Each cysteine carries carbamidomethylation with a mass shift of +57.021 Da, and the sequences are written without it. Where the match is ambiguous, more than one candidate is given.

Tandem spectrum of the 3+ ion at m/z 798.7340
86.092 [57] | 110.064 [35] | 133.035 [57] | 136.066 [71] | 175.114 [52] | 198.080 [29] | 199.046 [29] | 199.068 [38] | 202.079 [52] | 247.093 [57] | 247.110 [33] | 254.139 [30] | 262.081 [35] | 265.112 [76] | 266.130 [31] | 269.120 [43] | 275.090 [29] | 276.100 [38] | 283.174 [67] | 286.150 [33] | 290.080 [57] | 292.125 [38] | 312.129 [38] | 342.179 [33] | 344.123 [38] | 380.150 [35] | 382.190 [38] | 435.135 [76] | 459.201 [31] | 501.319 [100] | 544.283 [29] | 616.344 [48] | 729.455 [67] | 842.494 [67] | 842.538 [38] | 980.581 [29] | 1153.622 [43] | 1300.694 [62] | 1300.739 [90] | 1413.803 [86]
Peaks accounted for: y4 at 501.319 | y5 at 616.344 | y7 at 842.494 | y10 at 1153.622 | y11 at 1300.694 | y12 at 1413.803 | y2-NH3 at 286.150 | b3-H2O at 435.135 | int(SSH) at 312.129 | int(FSSH) at 459.201
Best match: EYCEAGGTILFSSHLLDVVQR
Probability correct: 90%
Chemical formula: C105H164N28O34S | Calculated monoisotopic mass: 2393.1685 Da | Precursor mass error: +4.9 ppm | Share of listed intensity explained: 30% | Cleavages seen: 6 of 20 | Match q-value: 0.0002 | Organism: Bacillus subtilis | Precursor neutral mass: 2393.180 Da | Order taken from the database: E1-I9, S12-H14, V18-R21

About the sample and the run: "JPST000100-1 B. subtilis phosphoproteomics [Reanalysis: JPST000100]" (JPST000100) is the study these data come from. Source organism: Bacillus subtilis. Recorded for this sample: extract: phosphopeptide enrichment. Digestion: trypsin. The instrument used was TripleTOF 5600.